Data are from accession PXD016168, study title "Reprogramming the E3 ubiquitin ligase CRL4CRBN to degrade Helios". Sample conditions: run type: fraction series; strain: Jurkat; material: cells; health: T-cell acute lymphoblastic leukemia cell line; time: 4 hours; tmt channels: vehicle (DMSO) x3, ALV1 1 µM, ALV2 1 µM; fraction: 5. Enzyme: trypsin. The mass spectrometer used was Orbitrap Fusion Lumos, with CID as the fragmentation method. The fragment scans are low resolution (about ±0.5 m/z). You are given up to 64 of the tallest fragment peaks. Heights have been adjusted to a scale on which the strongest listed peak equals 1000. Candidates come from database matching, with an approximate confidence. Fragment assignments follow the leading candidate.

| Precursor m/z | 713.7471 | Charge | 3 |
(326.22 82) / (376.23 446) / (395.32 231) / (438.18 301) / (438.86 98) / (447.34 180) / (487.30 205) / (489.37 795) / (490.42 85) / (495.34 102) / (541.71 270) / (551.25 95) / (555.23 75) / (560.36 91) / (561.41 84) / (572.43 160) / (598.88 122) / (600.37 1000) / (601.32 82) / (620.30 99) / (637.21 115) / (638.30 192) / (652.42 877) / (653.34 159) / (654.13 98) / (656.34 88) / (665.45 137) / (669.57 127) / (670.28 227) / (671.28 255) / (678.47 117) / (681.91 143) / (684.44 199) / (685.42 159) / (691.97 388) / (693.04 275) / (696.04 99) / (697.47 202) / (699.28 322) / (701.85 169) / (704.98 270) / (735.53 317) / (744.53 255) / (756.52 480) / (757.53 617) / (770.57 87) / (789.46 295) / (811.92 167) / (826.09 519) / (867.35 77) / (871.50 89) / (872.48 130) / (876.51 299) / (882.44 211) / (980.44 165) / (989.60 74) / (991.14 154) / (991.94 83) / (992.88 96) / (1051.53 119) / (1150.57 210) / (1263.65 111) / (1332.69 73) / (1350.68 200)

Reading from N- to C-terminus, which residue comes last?
K (lysine).

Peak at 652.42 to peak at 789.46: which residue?
Gap of 137.04 observed, consistent with residue mass 137.06 for histidine (H).

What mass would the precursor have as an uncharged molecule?
In daltons, 2138.219, from (m/z − 1.00728) × 3.

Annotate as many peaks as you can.
600.37 b3, 652.42 y3, 489.37 y2, 826.09 b12²⁺, 376.23 y1, 735.53 b11-H2O²⁺, 876.51 y5, 789.46 y4, 744.53 b11²⁺, 395.32 y4²⁺, 882.44 b13²⁺, 1150.57 b8, 487.30 b2, 1350.68 b10, 572.43 a3, 653.34 y3 13C, 665.45 y9²⁺, 1263.65 b9, 495.34 y6²⁺, 438.86 y5²⁺, 770.57 y11²⁺, 490.42 y2 13C, 601.32 b3 13C, 989.60 y6, 1332.69 b10-H2O

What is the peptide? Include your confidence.
(tmt)-EQILPPQDLSHYIK(tmt) (99%)

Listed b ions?
b2, b3, b8, b9, b10, b11, b12 and b13.